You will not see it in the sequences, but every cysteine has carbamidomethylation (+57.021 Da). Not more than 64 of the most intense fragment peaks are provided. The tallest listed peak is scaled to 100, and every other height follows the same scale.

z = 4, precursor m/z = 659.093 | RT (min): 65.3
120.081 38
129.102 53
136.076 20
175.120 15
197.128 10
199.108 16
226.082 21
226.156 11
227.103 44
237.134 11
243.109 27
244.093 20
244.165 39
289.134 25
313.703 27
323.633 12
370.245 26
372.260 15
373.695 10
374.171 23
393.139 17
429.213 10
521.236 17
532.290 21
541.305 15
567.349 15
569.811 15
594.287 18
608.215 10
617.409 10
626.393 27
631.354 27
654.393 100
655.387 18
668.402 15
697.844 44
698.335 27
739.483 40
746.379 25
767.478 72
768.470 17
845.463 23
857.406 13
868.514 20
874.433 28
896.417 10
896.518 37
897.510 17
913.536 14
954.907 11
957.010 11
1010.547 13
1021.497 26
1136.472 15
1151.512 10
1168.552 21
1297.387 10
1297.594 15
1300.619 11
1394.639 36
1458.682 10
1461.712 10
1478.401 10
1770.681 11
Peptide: VLRDGLLENQTPEFFQDVCKPK
Confidence in the match: very strong
Modified residues: only the fixed ones; Elemental formula: C117H185N31O36S; Calculated monoisotopic mass: 2632.3319 Da; Bond coverage: 16 of 21; Neutral mass: 2632.343 Da; Residues whose order the peaks leave open: V1-G5, P21-K22
Peak identities:
120.081 38 immonium F
129.102 53 y1-H2O
136.076 20 none
175.120 15 none
197.128 10 none
199.108 16 none
226.082 21 none
226.156 11 none
227.103 44 none
237.134 11 none
243.109 27 none
244.093 20 none
244.165 39 y2
289.134 25 none
313.703 27 none
323.633 12 none
370.245 26 none
372.260 15 y3
373.695 10 y6(2+)
374.171 23 int PEF
393.139 17 none
429.213 10 y7-NH3(2+)
521.236 17 int PEFF
532.290 21 y4
541.305 15 b5
567.349 15 none
569.811 15 b10(2+)
594.287 18 none
608.215 10 none
617.409 10 none
626.393 27 a6
631.354 27 y5
654.393 100 b6
655.387 18 none
668.402 15 none
697.844 44 y11(2+)
698.335 27 y17(3+)
739.483 40 a7
746.379 25 y6
767.478 72 b7
768.470 17 none
845.463 23 none
857.406 13 y7-NH3
868.514 20 a8
874.433 28 y7
896.417 10 none
896.518 37 b8
897.510 17 none
913.536 14 none
954.907 11 none
957.010 11 none
1010.547 13 b9
1021.497 26 y8
1136.472 15 none
1151.512 10 none
1168.552 21 y9
1297.387 10 none
1297.594 15 y10
1300.619 11 none
1394.639 36 none
1458.682 10 none
1461.712 10 none
1478.401 10 none
1770.681 11 none

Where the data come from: Species of origin: Homo sapiens. Conditions of this sample: clinical group: histologically normal; time: fetal; material: liver; extract: basic reversed-phase peptide fractionation; method: basic reversed-phase fractionation, LTQ Orbitrap Elite; fraction: 30. Peptide fragmentation: HCD.